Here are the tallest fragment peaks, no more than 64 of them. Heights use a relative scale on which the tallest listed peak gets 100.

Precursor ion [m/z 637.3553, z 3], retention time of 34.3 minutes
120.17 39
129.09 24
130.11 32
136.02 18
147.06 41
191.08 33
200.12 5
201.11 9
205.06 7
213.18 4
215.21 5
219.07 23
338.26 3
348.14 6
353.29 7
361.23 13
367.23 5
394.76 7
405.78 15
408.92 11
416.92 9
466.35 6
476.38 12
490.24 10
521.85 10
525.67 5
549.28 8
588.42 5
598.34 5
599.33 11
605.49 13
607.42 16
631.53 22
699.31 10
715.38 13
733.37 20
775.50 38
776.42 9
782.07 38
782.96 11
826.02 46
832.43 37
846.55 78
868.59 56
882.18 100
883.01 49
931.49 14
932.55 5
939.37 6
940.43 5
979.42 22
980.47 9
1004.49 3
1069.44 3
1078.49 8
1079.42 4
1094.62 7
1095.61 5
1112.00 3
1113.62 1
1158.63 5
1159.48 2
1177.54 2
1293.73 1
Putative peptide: FAELRAQYVVTRDTIK, 99%
Modifications: none | Chemical formula: C86H140N24O25 | Explained intensity: 69% | Cleavages seen: 12 of 15 | Neutral mass: 1909.044 Da | Order not shown by the fragments: L4-R5, A6-Q7, T11-R12
Peaks accounted for: {"120.17": "imm(F)", "129.09": "y_1-H2O", "136.02": "imm(Y)", "147.06": "y_1", "191.08": "a_2", "201.11": "b_2-H2O", "219.07": "b_2", "348.14": "b_3", "361.23": "y_3", "367.23": "y_6^2", "408.92": "b_7^2", "416.92": "y_7^2", "466.35": "y_8^2", "476.38": "y_4", "490.24": "b_8^2", "521.85": "y_13^3", "599.33": "b_5-H2O", "715.38": "y_6-H2O", "733.37": "y_6", "775.50": "b_13^2", "782.07": "y_13^2", "826.02": "b_14^2", "832.43": "y_7", "846.55": "y_14^2", "882.18": "y_15^2", "931.49": "y_8", "932.55": "y_8 M+1", "979.42": "b_8", "980.47": "b_8 M+1", "1078.49": "b_9", "1079.42": "b_9 M+1", "1094.62": "y_9", "1095.61": "y_9 M+1", "1177.54": "b_10", "1293.73": "y_11"}

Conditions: Protein digestion was performed with trypsin. Spectra were recorded on Orbitrap Fusion using HCD fragmentation. Expect fragment mass errors of up to 0.5 m/z.